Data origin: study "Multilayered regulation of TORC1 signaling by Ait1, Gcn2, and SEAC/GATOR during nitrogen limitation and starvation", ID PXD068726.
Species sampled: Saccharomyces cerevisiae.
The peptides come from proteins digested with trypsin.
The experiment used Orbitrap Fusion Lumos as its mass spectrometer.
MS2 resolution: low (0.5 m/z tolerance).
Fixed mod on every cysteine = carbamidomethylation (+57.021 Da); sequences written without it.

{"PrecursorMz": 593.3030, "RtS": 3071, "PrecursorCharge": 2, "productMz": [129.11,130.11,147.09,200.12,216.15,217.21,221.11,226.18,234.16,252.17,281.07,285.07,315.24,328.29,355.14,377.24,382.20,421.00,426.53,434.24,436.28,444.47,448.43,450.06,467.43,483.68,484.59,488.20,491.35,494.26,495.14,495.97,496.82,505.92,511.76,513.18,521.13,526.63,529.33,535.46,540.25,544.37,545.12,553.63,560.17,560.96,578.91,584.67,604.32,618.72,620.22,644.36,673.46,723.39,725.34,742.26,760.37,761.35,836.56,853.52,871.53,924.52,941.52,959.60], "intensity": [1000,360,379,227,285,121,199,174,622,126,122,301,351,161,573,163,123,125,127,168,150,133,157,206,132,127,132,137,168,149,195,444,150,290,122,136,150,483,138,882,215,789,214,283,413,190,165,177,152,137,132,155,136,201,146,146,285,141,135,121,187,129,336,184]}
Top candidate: KAQS(ph)SLGSISK
Reliability: more likely than not, 65%
Alternative assignments: KAQSS(ph)LGSISK, less likely, 35%
Localization is not certain.
From protein: Rho-type GTPase-activating protein 2 (RGA2, Q06407)
Protein positions: 520-530
Organism: Saccharomyces cerevisiae
Assignments under the best match:
y1-H2O	129.11
p-H3PO4^2	544.37
y2	234.16
y1	147.09
b10-H3PO4	941.52
y8-H3PO4	760.37
y2-H2O	216.15
b2	200.12
b4	495.14
y10-H3PO4	959.60
y4	434.24
y5	491.35
b3	328.29
y6	604.32
y8-H3PO4+i	761.35
y10^2	529.33